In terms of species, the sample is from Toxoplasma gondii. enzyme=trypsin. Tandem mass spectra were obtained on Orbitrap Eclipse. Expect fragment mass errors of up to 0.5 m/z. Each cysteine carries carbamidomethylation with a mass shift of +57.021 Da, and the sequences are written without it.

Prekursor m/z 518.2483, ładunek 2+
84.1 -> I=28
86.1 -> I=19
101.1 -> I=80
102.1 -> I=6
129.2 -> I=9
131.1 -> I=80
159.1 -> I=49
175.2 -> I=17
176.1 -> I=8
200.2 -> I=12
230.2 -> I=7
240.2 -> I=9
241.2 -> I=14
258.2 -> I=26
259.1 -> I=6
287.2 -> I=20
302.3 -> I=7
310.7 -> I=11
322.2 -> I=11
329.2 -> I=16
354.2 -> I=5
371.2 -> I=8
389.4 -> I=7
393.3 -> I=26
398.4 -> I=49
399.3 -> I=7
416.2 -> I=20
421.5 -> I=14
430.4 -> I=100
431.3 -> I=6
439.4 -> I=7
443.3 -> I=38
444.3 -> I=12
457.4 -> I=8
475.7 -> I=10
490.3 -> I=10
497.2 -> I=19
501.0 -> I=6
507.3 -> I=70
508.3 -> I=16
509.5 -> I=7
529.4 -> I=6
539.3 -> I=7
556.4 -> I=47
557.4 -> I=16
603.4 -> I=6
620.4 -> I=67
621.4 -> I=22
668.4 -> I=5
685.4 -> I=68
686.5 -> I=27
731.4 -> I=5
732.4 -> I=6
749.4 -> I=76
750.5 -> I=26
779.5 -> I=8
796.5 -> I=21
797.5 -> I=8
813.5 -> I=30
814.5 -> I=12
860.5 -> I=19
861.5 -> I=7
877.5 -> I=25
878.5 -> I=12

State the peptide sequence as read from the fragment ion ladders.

Precursor record: m/z 518.2483 | charge 2+ | neutral mass 1034.482 Da.

y ions in order from the C-terminus, measured from water plus a proton (19.018):
y1 175.2: +156.2 = R
y2 322.2: +147.0 = tentatively F, or M(+15.99)
y3 393.3: +71.1 = A
y4 507.3: +114.0 = N
y5 620.4: +113.1 = L/I
y6 749.4: +129.0 = E
y7 877.5: +128.1 = K/Q
Whole peptide (MH+) minus the last y ion: 158.0 = a mass that would fit A + S, or G + T

b ladder from the N-terminus, baseline proton = 1.007:
b2 159.1: +158.1 = a mass that would fit A + S, or G + T
b3 287.2: +128.1 = K/Q
b4 416.2: +129.0 = E
b5 529.4: +113.2 = L/I

These steps get as far as [gap 158.1](K/Q)ELNA[gap 147.0]R, leaving the gaps open. Read L as L or I.

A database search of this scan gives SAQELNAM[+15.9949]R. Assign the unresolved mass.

SA weighs 158.069, for the gap of 158.1.
M[+15.9949] weighs 147.035, for the gap of 147.0.
Whole peptide: calculated 1034.481 Da, measured 1034.482.

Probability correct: 0.99
Interpreted peaks:
* 175.2 = y1 +R
* 322.2 = y2 +M[+15.9949]
* 393.3 = y3 +A
* 507.3 = y4 +N
* 620.4 = y5 +L
* 310.7 = y5 2+
* 749.4 = y6 +E
* 877.5 = y7 +Q
* 439.4 = y7 2+
* 159.1 = b2 +SA
* 287.2 = b3 +Q
* 416.2 = b4 +E
* 529.4 = b5 +L
* 490.3 = y4-NH3
* 603.4 = y5-NH3
* 731.4 = y6-H2O
* 732.4 = y6-NH3
* 131.1 = a2
* 86.1 = L/I immonium
* 508.3 = y4 M+1
* 621.4 = y5 M+1
* 750.5 = y6 M+1
* 878.5 = y7 M+1